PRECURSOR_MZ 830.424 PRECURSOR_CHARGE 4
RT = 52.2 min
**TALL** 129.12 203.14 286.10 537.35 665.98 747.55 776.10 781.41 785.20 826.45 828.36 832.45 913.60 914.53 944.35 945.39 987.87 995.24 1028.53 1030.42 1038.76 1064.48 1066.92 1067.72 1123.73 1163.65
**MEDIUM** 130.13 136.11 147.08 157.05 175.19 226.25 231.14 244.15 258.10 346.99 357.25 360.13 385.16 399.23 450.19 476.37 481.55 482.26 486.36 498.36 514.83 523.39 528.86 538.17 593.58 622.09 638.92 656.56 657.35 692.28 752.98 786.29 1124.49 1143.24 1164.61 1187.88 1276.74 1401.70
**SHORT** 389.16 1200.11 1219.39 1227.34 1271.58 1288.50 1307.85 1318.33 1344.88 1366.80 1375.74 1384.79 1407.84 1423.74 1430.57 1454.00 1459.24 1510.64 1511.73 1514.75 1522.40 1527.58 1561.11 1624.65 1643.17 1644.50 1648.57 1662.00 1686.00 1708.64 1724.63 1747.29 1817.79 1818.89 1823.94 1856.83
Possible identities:
- TEEEYRHQLGSYGISGELAVRPVASLSGGQK (confidence 99%)
PTMs: none
Chemical formula: C143H228N42O49
Calculated mass: 3317.6640 Da
Matched intensity: 45%
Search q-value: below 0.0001
Source protein: ATP-binding cassette sub-family F member 3 (abcf3.L, Q5XHC9)
Location: 588-618
Observed mass: 3317.667 Da
Explained peaks: 129.12 y1-H2O | 136.11 Imm-Y | 147.08 y1 | 203.14 a2 | 231.14 b2 | 258.10 y2-NH3 | 360.13 b3 | 389.16 y4 | 476.37 y5 | 537.35 b8++ | 665.98 b11++ | 747.55 y8 or b12++ | 776.10 b13++ or y16-H2O++ | 785.20 y16++ | 828.36 y17++ | 832.45 b14++ | 913.60 y19++ | 944.35 y27+++ | 995.24 y20++ | 1030.42 y29+++ | 1038.76 y21++ | 1066.92 y22++ | 1123.73 y23++ | 1187.88 y24++

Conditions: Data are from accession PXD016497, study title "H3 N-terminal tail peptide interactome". Taxonomy: Xenopus laevis. Experimental condition: material: egg extract; extract: biotinylated H3.3 N-terminal tail peptide pull-down, streptavidin beads. The digest was prepared with trypsin. Fragmentation was carried out by HCD, with Orbitrap Fusion as the instrument. Fragment m/z values are accurate only to about 0.5.